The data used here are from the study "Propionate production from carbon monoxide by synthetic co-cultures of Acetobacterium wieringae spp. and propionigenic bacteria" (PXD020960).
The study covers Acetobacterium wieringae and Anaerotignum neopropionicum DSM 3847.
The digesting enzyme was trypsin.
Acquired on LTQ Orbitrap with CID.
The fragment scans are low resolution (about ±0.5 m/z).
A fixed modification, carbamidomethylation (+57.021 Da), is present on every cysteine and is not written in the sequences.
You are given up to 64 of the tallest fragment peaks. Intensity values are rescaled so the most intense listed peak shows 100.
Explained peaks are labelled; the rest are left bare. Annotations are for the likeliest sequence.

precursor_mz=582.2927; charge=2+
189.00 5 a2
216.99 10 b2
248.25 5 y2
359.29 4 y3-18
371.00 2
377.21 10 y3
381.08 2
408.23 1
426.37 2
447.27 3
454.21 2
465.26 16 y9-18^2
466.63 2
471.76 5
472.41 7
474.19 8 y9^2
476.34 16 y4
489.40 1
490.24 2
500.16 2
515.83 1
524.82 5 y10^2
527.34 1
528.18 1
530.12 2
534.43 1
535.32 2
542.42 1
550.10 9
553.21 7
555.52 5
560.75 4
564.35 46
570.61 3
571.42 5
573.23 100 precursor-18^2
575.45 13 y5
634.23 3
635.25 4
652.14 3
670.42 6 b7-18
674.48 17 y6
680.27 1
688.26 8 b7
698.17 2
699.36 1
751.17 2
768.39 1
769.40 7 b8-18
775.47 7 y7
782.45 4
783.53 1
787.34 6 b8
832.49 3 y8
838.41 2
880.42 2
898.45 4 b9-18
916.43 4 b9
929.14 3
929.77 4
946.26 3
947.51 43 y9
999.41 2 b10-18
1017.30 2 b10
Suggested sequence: DTN(+0.98)GTVVVETK
ID confidence: 0.99
Mods: deamidation on N3
Theoretical neutral mass: 1162.5717 Da
Error: -0.8 ppm
Share of listed intensity explained: 66%
Bond coverage: 10 of 10
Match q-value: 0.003
Measured neutral mass: 1162.571 Da